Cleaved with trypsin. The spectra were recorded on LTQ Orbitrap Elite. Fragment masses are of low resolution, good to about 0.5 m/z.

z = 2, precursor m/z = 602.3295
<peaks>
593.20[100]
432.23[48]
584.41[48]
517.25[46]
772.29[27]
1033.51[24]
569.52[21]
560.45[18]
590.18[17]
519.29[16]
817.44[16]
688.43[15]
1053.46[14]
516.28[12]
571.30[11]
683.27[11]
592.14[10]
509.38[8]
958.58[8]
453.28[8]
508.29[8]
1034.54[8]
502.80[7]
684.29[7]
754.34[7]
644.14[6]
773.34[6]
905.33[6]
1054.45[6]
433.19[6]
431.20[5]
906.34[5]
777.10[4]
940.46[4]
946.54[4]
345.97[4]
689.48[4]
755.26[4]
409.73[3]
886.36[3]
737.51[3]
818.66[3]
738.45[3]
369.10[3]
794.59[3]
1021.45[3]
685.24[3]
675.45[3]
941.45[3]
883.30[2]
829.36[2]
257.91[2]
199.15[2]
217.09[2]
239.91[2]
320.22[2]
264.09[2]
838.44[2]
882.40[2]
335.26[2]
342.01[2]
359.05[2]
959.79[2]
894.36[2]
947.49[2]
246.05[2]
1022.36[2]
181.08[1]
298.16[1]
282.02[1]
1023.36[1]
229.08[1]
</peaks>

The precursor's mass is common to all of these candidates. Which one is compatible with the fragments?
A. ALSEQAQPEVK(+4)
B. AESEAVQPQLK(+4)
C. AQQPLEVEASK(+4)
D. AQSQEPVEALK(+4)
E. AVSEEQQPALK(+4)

Answer: E

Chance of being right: 99%
Matched peaks: y(2) = 264.09, y(3) = 335.26, b(4)-H2O = 369.10, y(4) = 432.23, y(4) 13C = 433.19, b(5) = 516.28, y(9)²⁺ = 517.25, y(5) = 560.45, precursor-H2O²⁺ = 593.20, b(6) = 644.14, y(6) = 688.43, y(6) 13C = 689.48, b(7)-H2O = 754.34, b(7) = 772.29, b(7) 13C = 773.34, y(7) = 817.44, b(9) = 940.46, b(9) 13C = 941.45, y(8) = 946.54, y(8) 13C = 947.49, y(9) = 1033.51, y(9) 13C = 1034.54, b(10) = 1053.46, b(10) 13C = 1054.45